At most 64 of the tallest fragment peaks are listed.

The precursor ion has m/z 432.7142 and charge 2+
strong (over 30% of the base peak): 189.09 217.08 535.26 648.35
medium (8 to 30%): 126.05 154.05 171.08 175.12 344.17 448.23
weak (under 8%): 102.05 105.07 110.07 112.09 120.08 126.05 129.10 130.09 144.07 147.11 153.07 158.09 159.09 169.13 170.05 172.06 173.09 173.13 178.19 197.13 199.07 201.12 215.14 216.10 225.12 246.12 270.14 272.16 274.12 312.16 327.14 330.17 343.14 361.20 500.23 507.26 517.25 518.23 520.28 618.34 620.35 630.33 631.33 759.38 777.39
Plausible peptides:
1) SELSSWR (0.99)
Elemental formula: C37H57N11O13
Calculated mass: 863.4137 Da
Cleavages seen: 6 of 6
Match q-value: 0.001
Order not fixed by the main ion series: none
Peaks accounted for: 175.12 y1 | 361.20 y2 | 448.23 y3 | 535.26 y4 | 648.35 y5 | 777.39 y6 | 217.08 b2 | 330.17 b3 | 158.09 y1-NH3 | 344.17 y2-NH3 | 517.25 y4-H2O | 518.23 y4-NH3 | 630.33 y5-H2O | 759.38 y6-H2O | 199.07 b2-H2O | 312.16 b3-H2O | 189.09 a2 | 173.13 int(LS-CO) | 201.12 int(LS) | 246.12 int(SW-CO) | 274.12 int(SW) | 102.05 imm(E) | 112.09 imm(R-NH3) | 159.09 imm(W)

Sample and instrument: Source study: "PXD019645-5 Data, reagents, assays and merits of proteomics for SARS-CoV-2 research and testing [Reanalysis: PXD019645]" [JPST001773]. The proteins had been digested by trypsin. Recorded on Orbitrap Fusion Lumos.